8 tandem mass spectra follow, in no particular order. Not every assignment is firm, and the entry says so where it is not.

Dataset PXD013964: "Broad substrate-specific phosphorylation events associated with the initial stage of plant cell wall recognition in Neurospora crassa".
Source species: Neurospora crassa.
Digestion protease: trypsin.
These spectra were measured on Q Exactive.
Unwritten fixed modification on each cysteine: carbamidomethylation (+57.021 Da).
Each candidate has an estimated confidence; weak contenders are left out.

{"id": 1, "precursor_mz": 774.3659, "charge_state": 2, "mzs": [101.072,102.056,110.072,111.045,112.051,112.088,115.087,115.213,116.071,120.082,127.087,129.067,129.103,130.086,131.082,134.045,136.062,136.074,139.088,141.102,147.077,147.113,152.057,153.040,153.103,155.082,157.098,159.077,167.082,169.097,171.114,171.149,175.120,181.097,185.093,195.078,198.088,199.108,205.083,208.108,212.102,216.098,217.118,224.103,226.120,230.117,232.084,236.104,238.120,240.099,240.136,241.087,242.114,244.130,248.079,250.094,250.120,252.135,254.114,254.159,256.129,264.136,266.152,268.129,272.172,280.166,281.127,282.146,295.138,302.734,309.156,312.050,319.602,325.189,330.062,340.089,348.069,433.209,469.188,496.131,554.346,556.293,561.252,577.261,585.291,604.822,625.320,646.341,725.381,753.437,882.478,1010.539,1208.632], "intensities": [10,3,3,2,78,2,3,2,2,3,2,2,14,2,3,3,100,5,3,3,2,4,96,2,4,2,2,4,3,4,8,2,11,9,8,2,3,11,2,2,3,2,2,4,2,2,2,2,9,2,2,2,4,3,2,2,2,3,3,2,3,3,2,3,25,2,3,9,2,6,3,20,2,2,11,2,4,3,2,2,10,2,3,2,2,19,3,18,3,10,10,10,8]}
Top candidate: SAT[+79.9663]PTQEAQGPKPR
Confidence in the match: confident, 98%
Error: +2.0 ppm
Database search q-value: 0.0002
Source protein: Molybdenum cofactor sulfurase (nit-13, Q7SE17)
Fragment annotation:
101.072 → immonium Q
102.056 → immonium E
112.088 → immonium R-NH3
131.082 → a2
159.077 → b2
175.120 → y1
242.114 → b3-H3PO4
254.159 → y2-H2O
272.172 → y2
340.089 → b3
554.346 → y5
556.293 → y10^2
604.822 → y11^2
646.341 → y12-H3PO4^2
725.381 → precursor-H3PO4^2
753.437 → y7
882.478 → y8
1010.539 → y9
1208.632 → y11

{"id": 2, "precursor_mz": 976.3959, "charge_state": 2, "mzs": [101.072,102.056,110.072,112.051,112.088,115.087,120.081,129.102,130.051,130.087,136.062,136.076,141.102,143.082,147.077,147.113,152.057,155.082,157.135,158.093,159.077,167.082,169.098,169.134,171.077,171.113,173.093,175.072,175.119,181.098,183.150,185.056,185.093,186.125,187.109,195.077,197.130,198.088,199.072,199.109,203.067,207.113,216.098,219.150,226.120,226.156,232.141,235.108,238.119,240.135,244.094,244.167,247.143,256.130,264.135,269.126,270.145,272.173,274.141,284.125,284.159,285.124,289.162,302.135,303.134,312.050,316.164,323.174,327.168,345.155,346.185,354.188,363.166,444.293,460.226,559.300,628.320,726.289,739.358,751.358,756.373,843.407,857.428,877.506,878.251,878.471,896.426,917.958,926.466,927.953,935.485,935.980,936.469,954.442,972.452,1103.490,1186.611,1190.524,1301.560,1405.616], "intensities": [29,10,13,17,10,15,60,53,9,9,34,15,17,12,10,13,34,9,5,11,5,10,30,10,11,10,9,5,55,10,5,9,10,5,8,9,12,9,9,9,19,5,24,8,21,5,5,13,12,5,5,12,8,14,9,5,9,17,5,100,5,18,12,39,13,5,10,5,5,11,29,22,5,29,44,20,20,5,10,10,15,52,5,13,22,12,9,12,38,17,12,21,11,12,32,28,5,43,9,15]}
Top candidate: DSVFSQSMESQS[+79.9663]VNGGGR
Confidence in the match: confident, 98%
Error: -0.3 ppm
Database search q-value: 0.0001
Source protein: Carnitine acetyl transferase (NCU01611, Q1K558)
Fragment annotation:
101.072 → immonium Q
102.056 → immonium E
112.088 → immonium R-NH3
120.081 → immonium F
158.093 → y1-NH3
175.072 → a2
175.119 → y1
185.056 → b2-H2O
203.067 → b2
232.141 → y2
274.141 → a3
284.125 → b3-H2O
289.162 → y3
302.135 → b3
345.155 → internal-FSQ-H2O
346.185 → y4
363.166 → internal-FSQ
460.226 → y5
559.300 → y6
628.320 → y7-H3PO4
726.289 → y7
756.373 → y8-H3PO4
843.407 → y9-H3PO4
972.452 → y10-H3PO4
1103.490 → y11-H3PO4
1190.524 → y12-H3PO4
1405.616 → y14-H3PO4

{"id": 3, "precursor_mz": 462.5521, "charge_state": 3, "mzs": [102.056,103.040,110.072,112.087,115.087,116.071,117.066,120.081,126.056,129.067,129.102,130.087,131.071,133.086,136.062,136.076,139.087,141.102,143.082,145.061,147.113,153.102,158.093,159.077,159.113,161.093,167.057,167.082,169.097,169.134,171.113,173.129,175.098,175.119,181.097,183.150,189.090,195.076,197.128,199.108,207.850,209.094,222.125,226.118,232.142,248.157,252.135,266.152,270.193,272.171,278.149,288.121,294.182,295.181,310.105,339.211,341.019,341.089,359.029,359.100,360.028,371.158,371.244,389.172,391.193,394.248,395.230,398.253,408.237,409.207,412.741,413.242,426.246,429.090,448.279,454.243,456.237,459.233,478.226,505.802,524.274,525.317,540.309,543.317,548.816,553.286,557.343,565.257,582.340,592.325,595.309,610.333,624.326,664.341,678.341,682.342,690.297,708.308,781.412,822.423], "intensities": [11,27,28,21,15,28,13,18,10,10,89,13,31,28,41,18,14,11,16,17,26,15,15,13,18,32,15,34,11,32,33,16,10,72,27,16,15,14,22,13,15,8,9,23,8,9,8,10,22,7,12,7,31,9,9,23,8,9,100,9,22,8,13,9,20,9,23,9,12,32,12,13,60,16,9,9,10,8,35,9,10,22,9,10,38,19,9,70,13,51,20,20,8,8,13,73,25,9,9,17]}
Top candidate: RLSS[+79.9663]PSLSSSER
Confidence in the match: leaning, 65%
Runners-up: RLS[+79.9663]SPSLSSSER [doubtful, 35%]
The peaks do not settle the modification site.
Source protein: histidine kinase (NCU01823, Q7RWB9)
Fragment annotation, assuming the first:
102.056 → immonium E
112.087 → immonium R-NH3
158.093 → y1-NH3
175.119 → y1
270.193 → b2
339.211 → b3-H2O
391.193 → y3
426.246 → b4-H3PO4
478.226 → y4
565.257 → y5
610.333 → b6-H3PO4
678.341 → y6
690.297 → b6-H2O
708.308 → b6

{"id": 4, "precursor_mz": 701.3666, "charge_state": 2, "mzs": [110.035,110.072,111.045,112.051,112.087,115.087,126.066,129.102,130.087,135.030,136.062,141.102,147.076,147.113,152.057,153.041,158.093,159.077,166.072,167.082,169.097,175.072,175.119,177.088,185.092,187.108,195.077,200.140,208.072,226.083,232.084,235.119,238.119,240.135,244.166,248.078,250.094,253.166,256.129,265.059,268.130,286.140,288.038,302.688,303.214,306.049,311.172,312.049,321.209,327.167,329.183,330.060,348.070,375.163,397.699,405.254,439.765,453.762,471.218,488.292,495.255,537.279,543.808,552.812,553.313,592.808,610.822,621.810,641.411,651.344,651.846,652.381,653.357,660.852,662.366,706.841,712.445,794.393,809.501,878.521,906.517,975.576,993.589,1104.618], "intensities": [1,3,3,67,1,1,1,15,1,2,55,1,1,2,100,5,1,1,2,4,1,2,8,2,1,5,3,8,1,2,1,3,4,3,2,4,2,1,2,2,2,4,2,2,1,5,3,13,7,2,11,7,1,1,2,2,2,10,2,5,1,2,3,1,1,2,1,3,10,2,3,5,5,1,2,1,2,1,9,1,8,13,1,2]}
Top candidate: AKEPS[+79.9663]PAPAAVKR
Confidence in the match: confident, 99%
Error: +0.7 ppm
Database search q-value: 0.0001
Source protein: CENP-C homolog (cen-c, Q7RV28)
Fragment annotation:
112.087 → immonium R-NH3
158.093 → y1-NH3
175.119 → y1
200.140 → b2
303.214 → y2
311.172 → b3-H2O
321.209 → y6^2
329.183 → b3
405.254 → y8^2
439.765 → y9-H3PO4^2
488.292 → y10-H3PO4^2
495.255 → b5-H3PO4
537.279 → y10^2
552.812 → y11-H3PO4^2
553.313 → y11-H3PO4^2 isotope
641.411 → y6
652.381 → precursor-H3PO4^2
712.445 → y7
809.501 → y8
878.521 → y9-H3PO4
975.576 → y10-H3PO4
1104.618 → y11-H3PO4

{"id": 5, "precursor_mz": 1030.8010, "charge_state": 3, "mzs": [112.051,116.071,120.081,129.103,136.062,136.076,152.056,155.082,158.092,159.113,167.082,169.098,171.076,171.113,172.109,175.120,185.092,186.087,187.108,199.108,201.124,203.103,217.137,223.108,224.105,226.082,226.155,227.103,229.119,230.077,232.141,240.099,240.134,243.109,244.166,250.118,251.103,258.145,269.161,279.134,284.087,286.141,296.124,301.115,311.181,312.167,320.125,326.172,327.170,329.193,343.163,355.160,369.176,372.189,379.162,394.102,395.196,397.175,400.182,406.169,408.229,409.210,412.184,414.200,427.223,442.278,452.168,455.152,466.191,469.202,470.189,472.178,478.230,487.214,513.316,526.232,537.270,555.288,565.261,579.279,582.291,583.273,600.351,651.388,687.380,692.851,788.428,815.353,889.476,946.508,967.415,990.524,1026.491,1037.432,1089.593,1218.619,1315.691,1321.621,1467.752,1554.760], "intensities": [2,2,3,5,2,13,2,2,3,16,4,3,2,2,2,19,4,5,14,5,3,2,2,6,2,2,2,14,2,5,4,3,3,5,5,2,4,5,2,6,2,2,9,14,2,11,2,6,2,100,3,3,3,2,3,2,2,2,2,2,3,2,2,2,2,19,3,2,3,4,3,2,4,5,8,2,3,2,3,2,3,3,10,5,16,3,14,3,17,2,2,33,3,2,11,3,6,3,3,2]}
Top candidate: SVANDLNGNDAVSYSTS[+79.9663]PEVTTTSSALPGR
Confidence in the match: leaning, 75%
Runners-up: SVANDLNGNDAVSYS[+79.9663]TSPEVTTTSSALPGR [doubtful, 10%]; SVANDLNGNDAVS[+79.9663]YSTSPEVTTTSSALPGR [doubtful, 10%]; SVANDLNGNDAVSYST[+79.9663]SPEVTTTSSALPGR [doubtful, 5%]
The peaks do not settle the modification site.
Fragment annotation, assuming the first:
136.076 → immonium Y
155.082 → internal-PG
158.092 → y1-NH3
159.113 → a2
169.098 → b2-H2O
171.113 → internal-VA
175.120 → y1
185.092 → internal-TT-H2O
186.087 → internal-AN
187.108 → b2
199.108 → internal-PE-CO
201.124 → internal-VT
203.103 → internal-TT
223.108 → internal-SY-CO
227.103 → internal-PE
229.119 → internal-DL
230.077 → internal-ND
232.141 → y2
240.134 → b3-H2O
251.103 → internal-SY
258.145 → b3
286.141 → internal-DAV
301.115 → internal-AND
311.181 → y3-H2O
312.167 → y3-NH3
326.172 → internal-PEV
329.193 → y3
343.163 → internal-NDL
355.160 → b4-NH3
372.189 → b4
394.102 → internal-S[+79.9663]PE
400.182 → internal-VAND
414.200 → internal-ANDL
427.223 → internal-PEVT
442.278 → y4
469.202 → b5-H2O
470.189 → b5-NH3
487.214 → b5
513.316 → y5
582.291 → b6-H2O
583.273 → b6-NH3
600.351 → y6
687.380 → y7
788.428 → y8
889.476 → y9
990.524 → y10
1089.593 → y11
1315.691 → y13

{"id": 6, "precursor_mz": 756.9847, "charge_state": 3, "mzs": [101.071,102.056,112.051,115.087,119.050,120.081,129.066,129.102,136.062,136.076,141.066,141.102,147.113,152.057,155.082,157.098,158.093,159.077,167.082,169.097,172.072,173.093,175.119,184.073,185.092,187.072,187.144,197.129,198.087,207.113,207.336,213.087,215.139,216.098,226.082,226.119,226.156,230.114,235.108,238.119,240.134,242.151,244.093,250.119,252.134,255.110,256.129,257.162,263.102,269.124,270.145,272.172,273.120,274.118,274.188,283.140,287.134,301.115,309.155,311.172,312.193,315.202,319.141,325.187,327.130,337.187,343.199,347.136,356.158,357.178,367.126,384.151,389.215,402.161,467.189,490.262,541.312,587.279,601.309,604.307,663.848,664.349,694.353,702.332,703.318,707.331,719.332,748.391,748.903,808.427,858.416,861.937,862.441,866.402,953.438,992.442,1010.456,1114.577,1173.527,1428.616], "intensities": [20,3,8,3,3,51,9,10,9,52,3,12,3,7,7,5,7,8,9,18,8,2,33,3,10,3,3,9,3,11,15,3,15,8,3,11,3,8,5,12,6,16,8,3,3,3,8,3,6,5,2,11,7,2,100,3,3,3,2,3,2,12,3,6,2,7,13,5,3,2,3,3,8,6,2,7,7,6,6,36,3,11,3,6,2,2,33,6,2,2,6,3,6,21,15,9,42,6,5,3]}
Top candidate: GAITGNET[+79.9663]ASNYGSFDNTDVR
Confidence in the match: tentative, 50%
Runners-up: GAITGNETAS[+79.9663]NYGSFDNTDVR [tentative, 45%]
The peaks do not settle the modification site.
Source protein: Uncharacterized protein (NCU04227, Q1K6U6)
Fragment annotation, assuming the first:
101.071 → a2
102.056 → immonium E
120.081 → immonium F
129.066 → b2
136.076 → immonium Y
141.066 → internal-TG-H2O
158.093 → y1-NH3
159.077 → internal-TG
172.072 → internal-GN
175.119 → y1
187.144 → internal-IT-CO
197.129 → internal-IT-H2O
198.087 → internal-NT-H2O
207.113 → internal-SF-CO
215.139 → internal-IT
216.098 → internal-NT
226.082 → internal-NE-H2O
235.108 → internal-SF
242.151 → b3
244.093 → internal-NE
255.110 → internal-TGN-H2O
257.162 → y2-NH3
263.102 → internal-FD
273.120 → internal-TGN
274.188 → y2
301.115 → internal-GNE
315.202 → a4
325.187 → b4-H2O
343.199 → b4
389.215 → y3
402.161 → internal-TGNE
490.262 → y4
587.279 → y5-NH3
604.307 → y5
719.332 → y6
866.402 → y7
953.438 → y8
992.442 → y9-H2O
1010.456 → y9
1173.527 → y10
1428.616 → y13-NH3

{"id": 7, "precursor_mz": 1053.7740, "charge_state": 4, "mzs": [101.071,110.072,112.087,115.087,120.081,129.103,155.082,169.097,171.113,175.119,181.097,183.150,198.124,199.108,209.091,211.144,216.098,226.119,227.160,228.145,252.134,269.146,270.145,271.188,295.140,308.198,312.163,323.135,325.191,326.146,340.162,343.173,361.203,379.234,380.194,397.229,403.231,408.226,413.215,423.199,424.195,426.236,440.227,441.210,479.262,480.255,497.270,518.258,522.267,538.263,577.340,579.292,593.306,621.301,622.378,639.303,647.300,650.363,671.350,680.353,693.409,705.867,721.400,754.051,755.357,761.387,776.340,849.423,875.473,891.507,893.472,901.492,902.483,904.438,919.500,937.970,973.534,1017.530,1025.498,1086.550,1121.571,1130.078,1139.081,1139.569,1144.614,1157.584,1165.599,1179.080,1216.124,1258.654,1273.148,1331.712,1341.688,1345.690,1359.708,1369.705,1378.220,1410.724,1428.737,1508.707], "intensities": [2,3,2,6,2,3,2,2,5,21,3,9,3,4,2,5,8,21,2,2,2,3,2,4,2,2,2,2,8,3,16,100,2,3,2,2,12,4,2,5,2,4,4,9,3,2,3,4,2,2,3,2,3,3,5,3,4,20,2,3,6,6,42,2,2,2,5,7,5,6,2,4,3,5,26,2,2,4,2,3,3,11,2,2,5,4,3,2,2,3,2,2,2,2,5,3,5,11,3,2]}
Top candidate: RADPPIAPTPQNTPLNTAPISSHAQQPGVAS[+79.9663]IKEEDLDR
Confidence in the match: confident, 99%
Error: +0.5 ppm
Source protein: Nucleosome assembly protein (naf-1, F5HGC3)
Fragment annotation:
101.071 → immonium Q
110.072 → immonium H
112.087 → immonium R-NH3
155.082 → internal-PG
169.097 → internal-AP
171.113 → internal-VA
175.119 → y1
181.097 → internal-PT-H2O
183.150 → internal-PI-CO
198.124 → internal-PQ-CO
199.108 → internal-PT
211.144 → internal-PI
216.098 → internal-NT
226.119 → internal-PQ
228.145 → b2
252.134 → internal-APT-H2O
269.146 → b5^2
270.145 → internal-APT
308.198 → internal-PPI
326.146 → b3-NH3
340.162 → internal-PQN
343.173 → b3
361.203 → b7^2
379.234 → internal-PPIA
403.231 → y3
423.199 → b4-NH3
424.195 → internal-SHAQ
426.236 → internal-NTPL
440.227 → b4
441.210 → internal-TPQN
497.270 → internal-PLNTA
518.258 → y4
522.267 → internal-PISSH
538.263 → internal-PTPQN
579.292 → y10-H3PO4^2
593.306 → internal-PISSHA
647.300 → y5
650.363 → b6
671.350 → b13-H2O^2
680.353 → b13^2
693.409 → a7
705.867 → y13-H3PO4^2
721.400 → b7
776.340 → y6
891.507 → a9
901.492 → b9-H2O
902.483 → b9-NH3
904.438 → y7
919.500 → b9
937.970 → y17-H3PO4^2
1017.530 → y8
1086.550 → y9-H3PO4
1130.078 → y21-H3PO4^2
1144.614 → b11
1157.584 → y10-H3PO4
1165.599 → y22-H3PO4^2
1216.124 → b24-NH3^2
1258.654 → b12
1273.148 → y24-H3PO4^2
1331.712 → a13
1341.688 → b13-H2O
1359.708 → b13
1410.724 → y13-H3PO4
1428.737 → y27-H3PO4^2
1508.707 → y13

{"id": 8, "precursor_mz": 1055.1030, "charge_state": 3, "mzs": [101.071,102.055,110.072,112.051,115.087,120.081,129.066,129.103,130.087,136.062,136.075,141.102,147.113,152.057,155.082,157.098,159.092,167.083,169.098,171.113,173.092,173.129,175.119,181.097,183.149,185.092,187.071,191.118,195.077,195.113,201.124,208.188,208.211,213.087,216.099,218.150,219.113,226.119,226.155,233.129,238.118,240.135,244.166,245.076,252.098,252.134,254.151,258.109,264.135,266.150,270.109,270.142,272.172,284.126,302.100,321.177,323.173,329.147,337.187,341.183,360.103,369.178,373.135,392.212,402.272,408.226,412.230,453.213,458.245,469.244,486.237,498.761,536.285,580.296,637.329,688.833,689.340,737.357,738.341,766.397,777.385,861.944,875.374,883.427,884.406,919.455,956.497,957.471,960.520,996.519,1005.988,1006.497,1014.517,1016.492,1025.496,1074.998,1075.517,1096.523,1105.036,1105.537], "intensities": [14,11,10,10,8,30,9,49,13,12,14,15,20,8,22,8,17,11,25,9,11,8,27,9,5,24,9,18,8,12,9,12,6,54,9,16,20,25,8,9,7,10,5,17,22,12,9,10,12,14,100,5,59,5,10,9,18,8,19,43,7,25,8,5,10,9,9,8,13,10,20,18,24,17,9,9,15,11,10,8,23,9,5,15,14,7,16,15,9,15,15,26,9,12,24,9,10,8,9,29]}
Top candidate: AGEDEDTTVPDDASIRS[+79.9663]HT[+79.9663]PLTDSTASSK
Confidence in the match: doubtful, 30%
Runners-up: AGEDEDTT[+79.9663]VPDDASIRSHT[+79.9663]PLTDSTASSK [doubtful, 15%]; AGEDEDTTVPDDAS[+79.9663]IRSHT[+79.9663]PLTDSTASSK [doubtful, 15%]; AGEDEDT[+79.9663]TVPDDASIRSHT[+79.9663]PLTDSTASSK [doubtful, 10%]
The peaks do not settle the modification site.
Fragment annotation, assuming the first:
101.071 → a2
102.055 → immonium E
110.072 → immonium H
129.066 → b2
129.103 → y1-H2O
130.087 → y1-NH3
147.113 → y1
258.109 → b3
321.177 → y3
373.135 → b4
392.212 → y4
580.296 → y6
1006.497 → y10